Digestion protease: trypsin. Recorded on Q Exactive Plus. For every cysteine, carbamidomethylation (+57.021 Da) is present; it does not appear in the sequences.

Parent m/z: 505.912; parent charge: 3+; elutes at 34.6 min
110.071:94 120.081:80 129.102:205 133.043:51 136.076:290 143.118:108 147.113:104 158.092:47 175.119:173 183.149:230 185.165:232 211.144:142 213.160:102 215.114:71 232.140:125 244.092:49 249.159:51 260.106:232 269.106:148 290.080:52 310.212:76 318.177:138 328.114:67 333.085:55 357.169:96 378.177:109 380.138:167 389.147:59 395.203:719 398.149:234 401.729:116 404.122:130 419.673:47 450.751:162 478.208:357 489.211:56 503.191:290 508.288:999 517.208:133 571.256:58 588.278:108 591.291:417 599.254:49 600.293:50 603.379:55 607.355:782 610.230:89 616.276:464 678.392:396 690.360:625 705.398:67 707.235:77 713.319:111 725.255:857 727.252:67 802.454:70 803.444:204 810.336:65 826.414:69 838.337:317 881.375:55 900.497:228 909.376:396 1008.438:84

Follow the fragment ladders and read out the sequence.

The precursor sits at m/z 505.912 with charge 3+, so the neutral mass is 1514.714 Da.

y ladder, read from the C-terminal end, beginning with water plus a proton (19.018):
y1 175.119: +156.101 = R
y2 232.140: +57.021 = G
y3 395.203: +163.063 = Y
y4 508.288: +113.085 = L/I
y5 607.355: +99.067 = V
y6 678.392: +71.037 = A
Step from the final y ion to the whole peptide (MH+): 837.33 = an unresolved gap

Starting from a proton (1.007), the b series reads from the N-terminus:
b2 269.106: +268.099 = maybe H + M; order not shown
b3 398.149: +129.043 = E
b5 610.230: +212.081 = maybe D + P; order not shown
b6 725.255: +115.025 = D
b7 838.337: +113.082 = L/I
b8 909.376: +71.039 = A
b9 1008.438: +99.062 = V

From these steps alone: [268.099 Da]E[212.081 Da]DLAVLYGR. Read L as L or I.

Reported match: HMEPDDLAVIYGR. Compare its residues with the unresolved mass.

HM accounts for the 268.099 gap (calc. 268.099).
PD accounts for the 212.081 gap (calc. 212.080).
Peptide mass: 1514.719 Da (calculated).

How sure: 0.99
Fragment annotation: 110.071 -> immonium H, 136.076 -> immonium Y, 158.092 -> y1-NH3, 175.119 -> y1, 185.165 -> internal-VI-CO, 213.160 -> internal-VI, 215.114 -> y2-NH3, 232.140 -> y2, 269.106 -> b2, 328.114 -> internal-PDD, 378.177 -> y3-NH3, 380.138 -> b3-H2O, 395.203 -> y3, 398.149 -> b3, 419.673 -> b7++, 508.288 -> y4, 607.355 -> y5, 610.230 -> b5, 678.392 -> y6, 725.255 -> b6, 838.337 -> b7, 881.375 -> a8, 909.376 -> b8, 1008.438 -> b9